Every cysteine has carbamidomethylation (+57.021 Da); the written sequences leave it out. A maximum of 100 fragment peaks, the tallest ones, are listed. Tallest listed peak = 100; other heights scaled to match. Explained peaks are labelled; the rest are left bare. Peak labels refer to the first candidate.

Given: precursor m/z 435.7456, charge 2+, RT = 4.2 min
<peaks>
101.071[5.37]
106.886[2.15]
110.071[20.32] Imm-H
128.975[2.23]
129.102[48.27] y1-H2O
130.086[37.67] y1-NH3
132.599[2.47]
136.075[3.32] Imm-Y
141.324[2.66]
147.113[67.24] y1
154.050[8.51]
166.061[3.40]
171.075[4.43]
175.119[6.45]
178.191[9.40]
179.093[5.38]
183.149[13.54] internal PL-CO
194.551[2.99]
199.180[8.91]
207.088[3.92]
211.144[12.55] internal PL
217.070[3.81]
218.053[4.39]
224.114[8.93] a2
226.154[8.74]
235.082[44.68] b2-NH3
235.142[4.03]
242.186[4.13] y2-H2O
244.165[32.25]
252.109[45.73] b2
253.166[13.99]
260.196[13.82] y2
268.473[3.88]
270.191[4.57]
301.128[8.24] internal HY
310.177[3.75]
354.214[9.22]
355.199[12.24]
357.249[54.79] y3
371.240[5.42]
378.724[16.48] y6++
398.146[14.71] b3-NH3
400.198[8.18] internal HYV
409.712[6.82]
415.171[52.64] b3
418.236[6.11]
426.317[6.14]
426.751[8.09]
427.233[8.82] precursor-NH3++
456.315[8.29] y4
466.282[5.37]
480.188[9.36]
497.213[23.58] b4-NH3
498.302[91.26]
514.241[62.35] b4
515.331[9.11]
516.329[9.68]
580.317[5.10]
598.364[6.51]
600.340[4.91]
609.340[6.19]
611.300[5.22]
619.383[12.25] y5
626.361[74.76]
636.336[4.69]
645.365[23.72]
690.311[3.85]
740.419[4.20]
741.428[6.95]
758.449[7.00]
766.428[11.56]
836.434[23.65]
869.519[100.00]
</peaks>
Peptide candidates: {"NHYVPLK": "99%"}
PTMs: none; Monoisotopic mass: 869.4759 Da; Error: +0.8 ppm; Share of listed intensity explained: 49%; Backbone bonds with an ion: 6 of 6; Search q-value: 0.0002

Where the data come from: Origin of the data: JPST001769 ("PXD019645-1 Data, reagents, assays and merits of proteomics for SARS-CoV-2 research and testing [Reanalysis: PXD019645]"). The data also served to build spectral libraries for DIA and PRM assays of SARS-CoV-2 proteins. Digested with trypsin. The instrument was Orbitrap Fusion Lumos.